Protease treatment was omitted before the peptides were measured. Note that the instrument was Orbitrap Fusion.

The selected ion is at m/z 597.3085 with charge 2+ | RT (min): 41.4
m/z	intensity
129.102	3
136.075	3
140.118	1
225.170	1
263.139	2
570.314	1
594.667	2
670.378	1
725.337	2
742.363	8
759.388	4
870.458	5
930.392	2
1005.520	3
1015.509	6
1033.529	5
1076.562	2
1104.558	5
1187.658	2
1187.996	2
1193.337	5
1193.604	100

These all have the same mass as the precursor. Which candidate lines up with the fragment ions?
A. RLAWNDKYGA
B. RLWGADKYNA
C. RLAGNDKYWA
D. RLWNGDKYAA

Candidate D: RLWNGDKYAA. The b and y ions that match come to 1 for A, 1 for B, 1 for C and 5 for D.

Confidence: 0.99
Peak identities: b4 = 570.314, b6 = 742.363, b7 = 870.458, b8 = 1033.529, b9 = 1104.558, b6-17 = 725.337, b8-18 = 1015.509, a8 = 1005.520, a9 = 1076.562, precursor = 1193.604, immonium Y = 136.075